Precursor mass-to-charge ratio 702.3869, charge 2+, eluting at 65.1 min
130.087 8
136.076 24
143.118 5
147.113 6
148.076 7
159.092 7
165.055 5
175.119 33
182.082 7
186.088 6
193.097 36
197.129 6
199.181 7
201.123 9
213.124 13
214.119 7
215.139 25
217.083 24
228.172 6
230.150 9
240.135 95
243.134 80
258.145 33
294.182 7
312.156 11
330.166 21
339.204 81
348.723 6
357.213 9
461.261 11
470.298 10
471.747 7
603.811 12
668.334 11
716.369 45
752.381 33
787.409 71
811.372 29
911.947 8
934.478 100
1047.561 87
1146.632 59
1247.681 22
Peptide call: [Carbamidomethyl]-VTVLFAGQNIER
Match confidence: fair
Assigned peaks: 175.119: y1; 186.088: internal GQ; 201.123: internal TV; 215.139: internal IE-CO; 230.150: a2; 240.135: b2-H2O; 243.134: internal IE; 258.145: b2; 339.204: b3-H2O; 357.213: b3; 470.298: b4; 716.369: y6; 787.409: y7; 934.478: y8; 1047.561: y9; 1146.632: y10; 1247.681: y11

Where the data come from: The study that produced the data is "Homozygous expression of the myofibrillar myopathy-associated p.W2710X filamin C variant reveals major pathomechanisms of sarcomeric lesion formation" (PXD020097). This one is from Mus musculus. Sample details: material: soleus muscle fiber sarcoplasm, laser-microdissected; extract: tryptic digest. Enzyme used for proteolysis: trypsin. Instrument of acquisition: Q Exactive.